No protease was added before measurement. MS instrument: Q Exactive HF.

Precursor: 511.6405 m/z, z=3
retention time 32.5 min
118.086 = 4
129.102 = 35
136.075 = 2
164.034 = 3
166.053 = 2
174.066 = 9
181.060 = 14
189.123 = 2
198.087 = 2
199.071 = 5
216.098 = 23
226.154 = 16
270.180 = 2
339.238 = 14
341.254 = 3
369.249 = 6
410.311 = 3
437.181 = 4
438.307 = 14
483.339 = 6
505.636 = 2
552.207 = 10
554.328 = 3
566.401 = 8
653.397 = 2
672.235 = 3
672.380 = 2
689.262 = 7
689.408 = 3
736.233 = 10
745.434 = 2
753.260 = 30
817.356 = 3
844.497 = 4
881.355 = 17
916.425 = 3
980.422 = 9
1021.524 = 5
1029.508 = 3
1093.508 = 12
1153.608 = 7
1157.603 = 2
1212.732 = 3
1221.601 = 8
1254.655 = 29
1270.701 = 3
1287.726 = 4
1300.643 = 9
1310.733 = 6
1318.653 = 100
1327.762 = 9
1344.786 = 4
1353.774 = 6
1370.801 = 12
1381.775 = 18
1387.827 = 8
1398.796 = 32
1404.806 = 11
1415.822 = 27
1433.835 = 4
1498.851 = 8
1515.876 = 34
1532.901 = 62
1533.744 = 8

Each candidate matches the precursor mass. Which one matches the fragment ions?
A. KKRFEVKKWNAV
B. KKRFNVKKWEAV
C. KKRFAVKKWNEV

Option A, KKRFEVKKWNAV. b and y ions matched to peaks: 9 for A, 6 for B and 4 for C.

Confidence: secure, 99%
Interpreted peaks: 118.086: y1; 129.102: b2++; 189.123: y2; 505.636: parent-H2O+++; 672.380: b5-NH3; 689.408: b5; 745.434: y6; 844.497: y7; 1212.732: b9-H2O; 1327.762: b10-NH3; 1344.786: b10; 1387.827: a11; 1398.796: b11-NH3; 1404.806: y11; 1415.822: b11; 1532.901: parent